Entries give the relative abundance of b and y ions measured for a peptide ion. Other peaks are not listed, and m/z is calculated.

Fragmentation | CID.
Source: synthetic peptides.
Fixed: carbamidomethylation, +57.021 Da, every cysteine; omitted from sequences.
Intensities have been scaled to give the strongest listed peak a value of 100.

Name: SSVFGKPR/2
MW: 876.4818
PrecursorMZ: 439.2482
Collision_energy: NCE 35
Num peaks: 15
175.119 6 y(1)
229.148 5 y(4)++
272.172 17 y(2)
274.140 12 b(3)
302.682 40 y(5)++
303.666 1 b(6)++
352.192 63 b(7)++
395.732 14 y(7)++
400.267 9 y(3)
421.208 14 b(4)
457.288 79 y(4)
478.230 2 b(5)
604.357 100 y(5)
606.325 2 b(6)
703.377 12 b(7)

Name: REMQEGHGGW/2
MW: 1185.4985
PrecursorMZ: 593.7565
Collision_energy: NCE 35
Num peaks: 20
205.097 7 y(1)
262.119 2 y(2)
286.151 4 b(2)
319.140 5 y(3)
417.191 6 b(3)
434.690 66 b(7)++
456.199 11 y(4)
463.201 86 b(8)++
491.712 100 b(9)++
513.220 15 y(5)
545.250 18 b(4)
642.263 5 y(6)
674.293 41 b(5)
731.314 46 b(6)
770.322 1 y(7)
868.373 35 b(7)
901.362 3 y(8)
925.394 3 b(8)
982.416 2 b(9)
1030.405 1 y(9)

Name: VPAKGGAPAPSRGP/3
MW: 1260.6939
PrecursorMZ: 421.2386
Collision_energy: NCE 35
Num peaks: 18
173.092 1 y(2)
197.128 9 b(2)
208.616 2 y(4)++
257.143 4 y(5)++
292.661 3 y(6)++
339.700 9 b(8)++
341.188 11 y(7)++
375.219 5 b(9)++
376.706 2 y(8)++
396.261 2 b(4)
405.217 1 y(9)++
416.225 7 y(4)
513.278 7 y(5)
533.294 100 y(12)++
545.312 2 b(12)++
573.823 2 b(13)++
581.341 13 b(7)
584.315 7 y(6)

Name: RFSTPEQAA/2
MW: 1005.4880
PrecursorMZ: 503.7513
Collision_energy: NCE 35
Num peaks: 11
161.092 4 y(2)
289.151 2 y(3)
359.680 2 b(6)++
391.209 2 b(3)
418.193 3 y(4)
423.709 14 b(7)++
459.227 100 b(8)++
492.257 13 b(4)
515.246 8 y(5)
718.352 5 b(6)
846.410 14 b(7)

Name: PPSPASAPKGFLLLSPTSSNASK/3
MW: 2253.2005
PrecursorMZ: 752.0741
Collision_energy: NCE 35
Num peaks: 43
282.145 6 b(3)
297.148 1 y(6)++
396.198 3 y(8)++
419.225 1 y(4)
450.235 12 b(5)
506.257 4 y(5)
519.274 6 b(11)++
537.267 13 b(6)
552.798 2 y(11)++
593.289 6 y(6)
608.304 57 b(7)
609.340 21 y(12)++
632.358 21 b(13)++
682.875 1 y(13)++
688.900 45 b(14)++
694.337 6 y(7)
705.357 5 b(8)
711.385 3 y(14)++
732.417 42 b(15)++
775.433 1 y(15)++
780.943 2 b(16)++
791.389 95 y(8)
823.959 4 y(16)++
831.467 2 b(17)++
833.452 15 b(9)
878.421 100 y(9)
890.473 3 b(10)
902.994 1 y(18)++
918.499 2 b(19)++
938.512 2 y(19)++
975.520 4 b(20)++
987.039 14 y(20)++
991.505 58 y(10)
1011.039 4 b(21)++
1030.555 7 y(21)++
1037.542 3 b(11)
1054.555 5 b(22)++
1079.081 6 y(22)++
1104.589 24 y(11)
1150.625 2 b(12)
1217.674 4 y(12)
1263.710 1 b(13)
1421.763 1 y(14)

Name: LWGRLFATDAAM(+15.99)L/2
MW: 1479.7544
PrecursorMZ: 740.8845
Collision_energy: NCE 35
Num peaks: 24
279.137 17 y(2)
300.171 4 b(2)
350.174 8 y(3)
421.212 6 y(4)
513.293 5 b(4)
536.238 10 y(5)
566.301 6 b(10)++
591.303 2 y(11)++
601.819 26 b(11)++
626.377 16 b(5)
637.286 20 y(6)
675.337 100 b(12)++
684.342 11 y(12)++
708.323 42 y(7)
773.446 34 b(6)
844.483 30 b(7)
855.392 10 y(8)
945.531 29 b(8)
968.476 2 y(9)
1060.557 20 b(9)
1124.577 1 y(10)
1131.595 19 b(10)
1181.598 14 y(11)
1202.632 45 b(11)